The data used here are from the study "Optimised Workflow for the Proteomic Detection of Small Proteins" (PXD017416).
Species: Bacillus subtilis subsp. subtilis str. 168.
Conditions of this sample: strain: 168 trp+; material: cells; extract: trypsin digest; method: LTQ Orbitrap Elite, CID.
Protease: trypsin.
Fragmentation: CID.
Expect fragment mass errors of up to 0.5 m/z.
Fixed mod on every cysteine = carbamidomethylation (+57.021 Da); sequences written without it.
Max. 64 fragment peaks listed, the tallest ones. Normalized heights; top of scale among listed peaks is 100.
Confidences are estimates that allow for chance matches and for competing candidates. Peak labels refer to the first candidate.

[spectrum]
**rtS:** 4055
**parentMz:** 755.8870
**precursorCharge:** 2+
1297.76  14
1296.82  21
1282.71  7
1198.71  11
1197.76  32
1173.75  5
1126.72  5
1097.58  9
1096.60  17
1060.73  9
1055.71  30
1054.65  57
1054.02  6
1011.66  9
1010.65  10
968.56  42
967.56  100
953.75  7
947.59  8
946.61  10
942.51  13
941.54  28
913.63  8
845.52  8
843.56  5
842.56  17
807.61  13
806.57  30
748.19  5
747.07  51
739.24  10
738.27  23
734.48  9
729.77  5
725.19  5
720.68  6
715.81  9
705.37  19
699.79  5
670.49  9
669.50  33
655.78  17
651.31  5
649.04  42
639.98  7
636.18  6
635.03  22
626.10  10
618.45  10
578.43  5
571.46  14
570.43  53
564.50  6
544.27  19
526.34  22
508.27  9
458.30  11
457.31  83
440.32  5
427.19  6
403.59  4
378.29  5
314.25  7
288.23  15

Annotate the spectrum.
  440.32 y4-NH3
  457.31 y4
  458.30 y4 iso1
  570.43 y5
  571.46 y5 iso1
  626.10 y11-H2O(2+)
  635.03 y11(2+)
  669.50 y6
  670.49 y6 iso1
  705.37 b6
  747.07 prec-H2O(2+)
  806.57 y7
  807.61 y7 iso1
  842.56 b7
  843.56 b7 iso1
  941.54 b8
  942.51 b8 iso1
  953.75 y8
  1010.65 y9
  1054.65 b9
  1055.71 b9 iso1

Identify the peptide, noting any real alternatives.
LEEEGFHVIPNAR (prob. 0.99)